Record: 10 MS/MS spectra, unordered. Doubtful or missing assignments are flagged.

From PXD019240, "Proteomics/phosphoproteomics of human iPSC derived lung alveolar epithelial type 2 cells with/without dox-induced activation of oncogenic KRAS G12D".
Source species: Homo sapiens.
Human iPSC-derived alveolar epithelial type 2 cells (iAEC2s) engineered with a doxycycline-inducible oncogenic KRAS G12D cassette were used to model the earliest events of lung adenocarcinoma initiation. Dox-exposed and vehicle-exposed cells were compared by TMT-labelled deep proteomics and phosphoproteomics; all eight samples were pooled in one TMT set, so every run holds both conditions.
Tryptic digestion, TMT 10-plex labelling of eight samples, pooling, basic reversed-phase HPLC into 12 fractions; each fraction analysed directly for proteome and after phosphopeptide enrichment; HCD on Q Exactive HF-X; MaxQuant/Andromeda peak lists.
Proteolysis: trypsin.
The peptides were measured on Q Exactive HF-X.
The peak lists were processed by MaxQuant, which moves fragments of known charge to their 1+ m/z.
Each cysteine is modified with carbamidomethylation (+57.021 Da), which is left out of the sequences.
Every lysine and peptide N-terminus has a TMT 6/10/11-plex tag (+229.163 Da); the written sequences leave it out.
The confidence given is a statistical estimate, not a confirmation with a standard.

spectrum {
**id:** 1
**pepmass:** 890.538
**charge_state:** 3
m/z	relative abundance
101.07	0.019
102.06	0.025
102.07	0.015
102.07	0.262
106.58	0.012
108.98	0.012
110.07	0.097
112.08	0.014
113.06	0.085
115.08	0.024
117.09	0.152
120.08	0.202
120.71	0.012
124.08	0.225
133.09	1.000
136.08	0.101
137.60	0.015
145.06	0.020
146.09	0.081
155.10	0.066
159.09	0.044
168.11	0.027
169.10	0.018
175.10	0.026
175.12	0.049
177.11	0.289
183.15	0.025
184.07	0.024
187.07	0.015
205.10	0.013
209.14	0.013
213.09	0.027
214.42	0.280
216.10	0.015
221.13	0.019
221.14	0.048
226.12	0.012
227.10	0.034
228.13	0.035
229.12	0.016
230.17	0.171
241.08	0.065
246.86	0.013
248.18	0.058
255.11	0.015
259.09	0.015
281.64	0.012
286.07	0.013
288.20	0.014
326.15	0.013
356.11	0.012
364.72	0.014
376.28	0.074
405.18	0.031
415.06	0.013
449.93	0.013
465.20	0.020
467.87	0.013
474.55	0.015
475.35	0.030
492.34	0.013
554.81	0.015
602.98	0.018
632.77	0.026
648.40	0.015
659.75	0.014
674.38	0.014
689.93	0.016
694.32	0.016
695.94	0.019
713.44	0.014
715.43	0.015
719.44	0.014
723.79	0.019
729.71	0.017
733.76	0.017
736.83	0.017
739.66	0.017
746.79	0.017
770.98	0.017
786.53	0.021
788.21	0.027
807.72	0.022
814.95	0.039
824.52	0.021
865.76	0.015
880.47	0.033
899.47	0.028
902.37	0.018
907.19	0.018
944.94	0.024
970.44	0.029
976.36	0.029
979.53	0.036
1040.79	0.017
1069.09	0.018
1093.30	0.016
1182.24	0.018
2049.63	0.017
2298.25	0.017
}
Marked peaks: no ion series assigned
Top hit: unidentified
Precursor neutral mass: 2668.592 Da

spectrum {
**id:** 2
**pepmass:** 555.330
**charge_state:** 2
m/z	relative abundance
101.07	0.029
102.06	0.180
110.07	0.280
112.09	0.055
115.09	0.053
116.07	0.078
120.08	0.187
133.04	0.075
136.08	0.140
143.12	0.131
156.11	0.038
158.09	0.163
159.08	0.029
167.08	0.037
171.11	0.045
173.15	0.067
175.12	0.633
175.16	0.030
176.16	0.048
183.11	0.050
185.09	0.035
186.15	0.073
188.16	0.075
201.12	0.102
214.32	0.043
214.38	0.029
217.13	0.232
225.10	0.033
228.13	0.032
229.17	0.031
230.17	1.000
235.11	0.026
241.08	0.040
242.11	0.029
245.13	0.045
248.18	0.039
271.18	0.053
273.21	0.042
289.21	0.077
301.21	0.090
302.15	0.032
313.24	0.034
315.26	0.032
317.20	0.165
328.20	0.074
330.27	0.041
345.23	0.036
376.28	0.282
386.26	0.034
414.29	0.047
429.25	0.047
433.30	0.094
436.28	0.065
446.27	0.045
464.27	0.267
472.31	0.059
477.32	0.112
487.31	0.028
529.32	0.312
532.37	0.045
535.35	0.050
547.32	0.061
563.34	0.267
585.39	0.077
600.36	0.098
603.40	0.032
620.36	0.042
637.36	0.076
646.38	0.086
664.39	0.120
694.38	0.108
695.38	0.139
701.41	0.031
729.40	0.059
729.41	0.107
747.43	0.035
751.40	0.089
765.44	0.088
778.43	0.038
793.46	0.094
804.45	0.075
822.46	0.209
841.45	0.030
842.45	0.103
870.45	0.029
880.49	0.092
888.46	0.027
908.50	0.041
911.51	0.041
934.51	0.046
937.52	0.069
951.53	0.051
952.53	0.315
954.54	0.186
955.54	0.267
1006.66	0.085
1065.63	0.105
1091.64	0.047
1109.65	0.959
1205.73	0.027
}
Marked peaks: 175.12 (y1 +R) | 345.23 (y3 +GI) | 446.27 (y4 +T) | 547.32 (y5 +T) | 646.38 (y6 +V) | 793.46 (y7 +F) | 317.20 (b1 +S) | 464.27 (b2 +F) | 563.34 (b3 +V) | 664.39 (b4 +T) | 765.44 (b5 +T) | 822.46 (b6 +G) | 158.09 (y1-NH3) | 271.18 (y2-NH3) | 328.20 (y3-NH3) | 429.25 (y4-NH3) | 747.43 (b5-H2O) | 804.45 (b6-H2O) | 289.21 (a1) | 436.28 (a2) | 535.35 (a3) | 1109.65 (p) | 112.09 (imm R-NH3) | 120.08 (imm F) | 230.17 (intact tag)
Top hit: SFVTTGIR
Est. probability: 0.95
Could also be: nothing close
Mods: only the fixed ones
Calculated mass: 1108.6443 Da
Intensity explained: 45%
Precursor neutral mass: 1108.645 Da
Residues whose order the peaks leave open: none

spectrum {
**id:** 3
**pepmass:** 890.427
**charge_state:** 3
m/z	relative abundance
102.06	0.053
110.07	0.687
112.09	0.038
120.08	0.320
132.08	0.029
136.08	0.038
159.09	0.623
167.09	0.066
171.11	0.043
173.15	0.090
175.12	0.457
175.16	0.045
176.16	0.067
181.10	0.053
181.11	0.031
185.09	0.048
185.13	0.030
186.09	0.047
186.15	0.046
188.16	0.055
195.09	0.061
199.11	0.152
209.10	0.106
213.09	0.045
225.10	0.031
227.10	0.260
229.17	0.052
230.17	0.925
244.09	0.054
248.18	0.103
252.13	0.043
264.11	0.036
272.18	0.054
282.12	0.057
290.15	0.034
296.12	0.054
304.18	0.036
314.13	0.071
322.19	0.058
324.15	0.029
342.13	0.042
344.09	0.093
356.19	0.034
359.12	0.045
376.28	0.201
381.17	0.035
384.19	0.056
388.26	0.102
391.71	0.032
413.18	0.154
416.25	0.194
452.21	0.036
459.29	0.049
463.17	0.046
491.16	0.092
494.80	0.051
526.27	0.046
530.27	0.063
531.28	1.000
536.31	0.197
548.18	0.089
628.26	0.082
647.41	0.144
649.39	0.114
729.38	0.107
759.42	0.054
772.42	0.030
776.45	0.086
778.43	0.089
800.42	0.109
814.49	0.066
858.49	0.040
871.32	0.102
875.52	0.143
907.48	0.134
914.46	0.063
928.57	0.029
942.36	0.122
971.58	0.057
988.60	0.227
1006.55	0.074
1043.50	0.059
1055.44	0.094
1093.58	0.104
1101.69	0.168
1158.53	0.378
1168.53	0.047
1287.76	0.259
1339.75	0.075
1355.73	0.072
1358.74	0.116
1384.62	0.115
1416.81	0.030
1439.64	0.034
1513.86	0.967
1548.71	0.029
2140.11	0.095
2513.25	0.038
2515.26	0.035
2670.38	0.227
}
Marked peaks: no ion series assigned
Top hit: none found
Precursor neutral mass: 2668.259 Da

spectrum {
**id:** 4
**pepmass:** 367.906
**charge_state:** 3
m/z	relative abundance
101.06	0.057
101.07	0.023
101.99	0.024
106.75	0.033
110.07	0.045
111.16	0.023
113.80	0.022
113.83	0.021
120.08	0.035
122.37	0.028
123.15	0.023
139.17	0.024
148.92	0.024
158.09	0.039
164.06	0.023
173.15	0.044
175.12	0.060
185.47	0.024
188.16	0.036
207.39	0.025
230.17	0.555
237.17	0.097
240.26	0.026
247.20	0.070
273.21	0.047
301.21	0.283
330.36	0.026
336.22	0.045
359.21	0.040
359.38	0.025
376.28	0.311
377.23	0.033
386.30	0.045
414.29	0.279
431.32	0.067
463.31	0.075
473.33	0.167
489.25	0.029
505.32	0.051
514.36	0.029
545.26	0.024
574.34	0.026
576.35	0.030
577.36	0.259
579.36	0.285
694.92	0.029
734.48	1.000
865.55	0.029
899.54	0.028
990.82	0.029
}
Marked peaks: no ion series assigned
Top hit: unidentified
Precursor neutral mass: 1100.696 Da

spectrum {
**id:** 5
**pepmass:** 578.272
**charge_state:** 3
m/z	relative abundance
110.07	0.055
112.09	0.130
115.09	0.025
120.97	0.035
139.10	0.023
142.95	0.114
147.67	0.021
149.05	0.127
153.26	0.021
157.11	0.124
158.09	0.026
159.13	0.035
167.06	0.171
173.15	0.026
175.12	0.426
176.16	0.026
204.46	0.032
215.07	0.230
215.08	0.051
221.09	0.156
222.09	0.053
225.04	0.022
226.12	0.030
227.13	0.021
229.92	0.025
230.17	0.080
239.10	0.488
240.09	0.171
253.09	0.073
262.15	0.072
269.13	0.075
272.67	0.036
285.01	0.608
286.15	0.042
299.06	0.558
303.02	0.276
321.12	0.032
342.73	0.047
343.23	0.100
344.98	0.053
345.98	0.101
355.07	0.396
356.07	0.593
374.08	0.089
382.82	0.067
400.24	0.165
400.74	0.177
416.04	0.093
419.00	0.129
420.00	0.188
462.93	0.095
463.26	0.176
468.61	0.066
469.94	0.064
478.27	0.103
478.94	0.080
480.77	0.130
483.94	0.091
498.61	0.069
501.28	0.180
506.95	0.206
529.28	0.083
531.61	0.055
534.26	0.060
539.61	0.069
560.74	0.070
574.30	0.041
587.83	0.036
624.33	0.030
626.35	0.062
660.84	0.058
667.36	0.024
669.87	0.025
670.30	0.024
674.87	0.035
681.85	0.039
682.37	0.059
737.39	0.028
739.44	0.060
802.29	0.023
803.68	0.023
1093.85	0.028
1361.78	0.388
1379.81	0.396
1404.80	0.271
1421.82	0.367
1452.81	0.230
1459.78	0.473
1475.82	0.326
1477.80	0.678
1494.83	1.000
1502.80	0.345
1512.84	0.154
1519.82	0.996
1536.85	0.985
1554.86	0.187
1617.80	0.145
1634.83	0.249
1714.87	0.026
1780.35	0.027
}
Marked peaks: no ion series assigned
Top hit: unknown
Precursor neutral mass: 1731.794 Da

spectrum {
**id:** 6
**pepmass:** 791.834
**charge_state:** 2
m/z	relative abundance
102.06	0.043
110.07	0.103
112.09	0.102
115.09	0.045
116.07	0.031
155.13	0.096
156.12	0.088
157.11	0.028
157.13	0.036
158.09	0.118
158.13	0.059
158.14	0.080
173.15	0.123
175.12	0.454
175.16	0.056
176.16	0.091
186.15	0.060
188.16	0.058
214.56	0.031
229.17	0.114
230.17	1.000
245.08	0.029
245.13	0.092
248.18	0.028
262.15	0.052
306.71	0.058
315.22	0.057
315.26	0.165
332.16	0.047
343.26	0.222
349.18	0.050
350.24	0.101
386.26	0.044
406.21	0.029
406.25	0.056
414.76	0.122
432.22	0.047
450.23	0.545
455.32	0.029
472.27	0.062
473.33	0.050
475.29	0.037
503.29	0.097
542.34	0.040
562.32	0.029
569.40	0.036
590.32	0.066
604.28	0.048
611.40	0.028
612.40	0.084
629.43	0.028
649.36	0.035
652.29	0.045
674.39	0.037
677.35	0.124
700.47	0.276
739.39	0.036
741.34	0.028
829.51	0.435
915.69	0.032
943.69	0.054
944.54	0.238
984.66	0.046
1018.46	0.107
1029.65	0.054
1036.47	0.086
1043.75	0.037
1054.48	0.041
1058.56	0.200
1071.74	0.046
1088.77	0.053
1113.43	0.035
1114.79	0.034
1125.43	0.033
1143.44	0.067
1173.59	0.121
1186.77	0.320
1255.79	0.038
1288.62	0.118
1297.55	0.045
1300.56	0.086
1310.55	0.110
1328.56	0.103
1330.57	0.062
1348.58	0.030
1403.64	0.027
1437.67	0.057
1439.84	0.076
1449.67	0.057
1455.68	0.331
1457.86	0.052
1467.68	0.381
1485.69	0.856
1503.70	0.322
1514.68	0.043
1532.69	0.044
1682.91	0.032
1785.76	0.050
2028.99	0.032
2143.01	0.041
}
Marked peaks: 175.12 (y1 +R) | 262.15 (y2 +S) | 349.18 (y3 +S) | 450.23 (y4 +T) | 652.29 (y6 +SD) | 343.26 (b1 +L) | 503.29 (b2 +C) | 590.32 (b3 +S) | 677.35 (b4 +S) | 157.11 (y1-H2O) | 158.09 (y1-NH3) | 245.13 (y2-NH3) | 332.16 (y3-NH3) | 432.22 (y4-H2O) | 315.26 (a1) | 475.29 (a2) | 562.32 (a3) | 649.36 (a4) | 112.09 (imm R-NH3) | 230.17 (intact tag)
Top hit: LCSSS(ph)SSDTSSR
Est. probability: 0.50
Could also be: LCSSSS(ph)SDTSSR 0.45
These differ only in where the modification sits.
Precursor neutral mass: 1581.653 Da

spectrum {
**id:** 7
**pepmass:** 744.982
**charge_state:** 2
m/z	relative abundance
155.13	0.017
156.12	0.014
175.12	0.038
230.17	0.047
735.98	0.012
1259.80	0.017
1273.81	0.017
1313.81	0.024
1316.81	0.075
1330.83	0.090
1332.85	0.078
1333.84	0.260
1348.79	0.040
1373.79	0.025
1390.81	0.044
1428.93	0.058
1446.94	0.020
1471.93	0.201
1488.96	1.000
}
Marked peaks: 175.12 (y1 +R) | 735.98 (p-H2O++) | 1488.96 (p) | 230.17 (intact tag)
Top hit: GKQGGKAR
Est. probability: 0.60
Could also be: nothing close
Precursor neutral mass: 1487.949 Da

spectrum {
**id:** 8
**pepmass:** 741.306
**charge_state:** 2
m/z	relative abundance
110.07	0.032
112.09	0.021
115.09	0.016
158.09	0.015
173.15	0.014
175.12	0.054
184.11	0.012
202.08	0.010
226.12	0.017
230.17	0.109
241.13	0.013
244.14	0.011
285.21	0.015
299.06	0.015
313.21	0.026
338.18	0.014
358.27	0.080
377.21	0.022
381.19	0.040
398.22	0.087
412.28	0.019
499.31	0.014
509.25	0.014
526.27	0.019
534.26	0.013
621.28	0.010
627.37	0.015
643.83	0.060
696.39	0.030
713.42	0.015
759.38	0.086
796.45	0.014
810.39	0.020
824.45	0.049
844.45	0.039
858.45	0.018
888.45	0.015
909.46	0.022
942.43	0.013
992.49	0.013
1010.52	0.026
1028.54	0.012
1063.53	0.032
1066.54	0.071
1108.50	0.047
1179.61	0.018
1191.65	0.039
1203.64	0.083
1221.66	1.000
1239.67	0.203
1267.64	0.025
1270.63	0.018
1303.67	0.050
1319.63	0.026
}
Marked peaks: 175.12 (y1 +R) | 377.21 (b1 +M(ox)) | 158.09 (y1-NH3) | 244.14 (y2-H3PO4) | 398.22 (y4-H3PO4) | 526.27 (y5-H3PO4) | 412.28 (b2-CH4SO) | 888.45 (b6-H3PO4) | 112.09 (imm R-NH3) | 230.17 (intact tag)
Top hit: M(ox)VS(ph)QSQPGS(ph)R
Est. probability: 0.60
Could also be: M(ox)VSQS(ph)QPGS(ph)R 0.30
These differ only in where the modification sits.
Precursor neutral mass: 1480.597 Da

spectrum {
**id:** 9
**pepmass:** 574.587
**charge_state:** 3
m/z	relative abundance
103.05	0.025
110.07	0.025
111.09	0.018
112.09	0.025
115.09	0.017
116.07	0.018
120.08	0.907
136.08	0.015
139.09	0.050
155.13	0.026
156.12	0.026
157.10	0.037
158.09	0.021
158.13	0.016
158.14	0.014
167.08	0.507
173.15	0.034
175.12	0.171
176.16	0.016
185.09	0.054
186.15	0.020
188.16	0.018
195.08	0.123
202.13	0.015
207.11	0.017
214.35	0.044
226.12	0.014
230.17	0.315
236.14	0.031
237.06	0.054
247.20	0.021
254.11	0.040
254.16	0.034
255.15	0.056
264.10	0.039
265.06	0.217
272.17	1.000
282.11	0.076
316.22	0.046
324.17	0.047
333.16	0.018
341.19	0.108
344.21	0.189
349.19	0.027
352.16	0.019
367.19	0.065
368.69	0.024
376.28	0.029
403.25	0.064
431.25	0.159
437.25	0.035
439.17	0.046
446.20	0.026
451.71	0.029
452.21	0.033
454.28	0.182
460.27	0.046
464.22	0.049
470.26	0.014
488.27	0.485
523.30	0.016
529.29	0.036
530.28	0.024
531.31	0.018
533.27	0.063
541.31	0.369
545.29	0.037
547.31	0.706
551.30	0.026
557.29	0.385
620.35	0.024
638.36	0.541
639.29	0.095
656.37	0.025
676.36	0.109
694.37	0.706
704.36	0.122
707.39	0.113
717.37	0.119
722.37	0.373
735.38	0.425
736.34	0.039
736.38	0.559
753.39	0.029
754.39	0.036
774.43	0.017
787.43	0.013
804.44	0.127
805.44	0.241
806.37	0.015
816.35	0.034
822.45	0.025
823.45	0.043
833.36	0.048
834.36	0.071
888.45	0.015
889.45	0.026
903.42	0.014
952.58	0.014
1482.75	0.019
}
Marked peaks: 175.12 (y1 +R) | 272.17 (y2 +P) | 439.17 (y3 +S(ph)) | 639.29 (y5 +SI) | 736.34 (y6 +P) | 344.21 (b1 +N) | 431.25 (b2 +S) | 488.27 (b3 +G) | 722.37 (b5 +SF) | 158.09 (y1-NH3) | 254.16 (y2-H2O) | 255.15 (y2-NH3) | 341.19 (y3-H3PO4) | 454.28 (y4-H3PO4) | 541.31 (y5-H3PO4) | 638.36 (y6-H3PO4) | 451.71 (y8-H3PO4++) | 470.26 (b3-H2O) | 557.29 (b4-H2O) | 704.36 (b5-H2O) | 888.45 (b7-H3PO4) | 316.22 (a1) | 403.25 (a2) | 460.27 (a3) | 694.37 (a5) | 157.10 (internal PS-CO) | 167.08 (internal PS-H2O) | 185.09 (internal PS) | 237.06 (internal PS(ph)-CO) | 265.06 (internal PS(ph)) | 112.09 (imm R-NH3) | 120.08 (imm F) | 230.17 (intact tag)
Top hit: NSGSFPS(ph)PSIS(ph)PR
Est. probability: 0.95
Could also be: nothing close
Mods: phosphorylation on S7 and phosphorylation on S11
Calculated mass: 1720.7426 Da
Intensity explained: 64%
Precursor neutral mass: 1720.739 Da
Residues whose order the peaks leave open: S4-F5, P6-S7, S9-I10

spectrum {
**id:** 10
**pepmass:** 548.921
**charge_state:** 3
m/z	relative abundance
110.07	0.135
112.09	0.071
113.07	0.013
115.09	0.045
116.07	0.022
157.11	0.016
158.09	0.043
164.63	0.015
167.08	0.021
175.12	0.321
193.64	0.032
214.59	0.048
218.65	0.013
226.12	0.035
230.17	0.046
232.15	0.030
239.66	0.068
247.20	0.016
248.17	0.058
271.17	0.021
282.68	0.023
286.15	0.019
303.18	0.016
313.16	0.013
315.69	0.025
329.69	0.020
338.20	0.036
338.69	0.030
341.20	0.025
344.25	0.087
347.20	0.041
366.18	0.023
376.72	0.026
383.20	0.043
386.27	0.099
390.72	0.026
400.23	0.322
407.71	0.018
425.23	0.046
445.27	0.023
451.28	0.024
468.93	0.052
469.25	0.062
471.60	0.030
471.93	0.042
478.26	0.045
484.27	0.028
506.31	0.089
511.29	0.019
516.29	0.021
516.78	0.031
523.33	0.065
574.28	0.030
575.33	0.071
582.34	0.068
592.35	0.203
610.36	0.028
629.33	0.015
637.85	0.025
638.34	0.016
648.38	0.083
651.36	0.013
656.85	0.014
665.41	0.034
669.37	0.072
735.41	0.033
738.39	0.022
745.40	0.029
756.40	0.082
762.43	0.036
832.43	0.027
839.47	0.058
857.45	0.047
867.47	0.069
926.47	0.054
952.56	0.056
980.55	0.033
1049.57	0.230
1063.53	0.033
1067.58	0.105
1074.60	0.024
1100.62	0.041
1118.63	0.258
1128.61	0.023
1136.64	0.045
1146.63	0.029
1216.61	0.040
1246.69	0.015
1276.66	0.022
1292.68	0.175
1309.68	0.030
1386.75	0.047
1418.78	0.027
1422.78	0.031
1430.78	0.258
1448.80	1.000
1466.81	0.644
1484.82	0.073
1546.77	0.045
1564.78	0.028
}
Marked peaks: 175.12 (y1 +R) | 303.18 (y2 +Q) | 400.23 (y3 +P) | 386.27 (b1 +R) | 193.64 (b1++) | 523.33 (b2 +H) | 157.11 (y1-H2O) | 158.09 (y1-NH3) | 286.15 (y2-NH3) | 383.20 (y3-NH3) | 469.25 (y4-H3PO4) | 582.34 (y5-H3PO4) | 669.37 (y6-H3PO4) | 756.40 (y7-H3PO4) | 857.45 (y8-H3PO4) | 506.31 (b2-NH3) | 592.35 (b3-H3PO4) | 347.20 (b4-H3PO4++) | 390.72 (b5-H3PO4++) | 867.47 (b6-H3PO4) | 980.55 (b7-H3PO4) | 574.28 (b8-H3PO4++) | 110.07 (imm H) | 112.09 (imm R-NH3) | 230.17 (intact tag)
Top hit: RHS(ph)TSSLS(ph)PQR
Est. probability: 0.80
Could also be: RHST(ph)SSLS(ph)PQR 0.15
These differ only in where the modification sits.
Precursor neutral mass: 1643.741 Da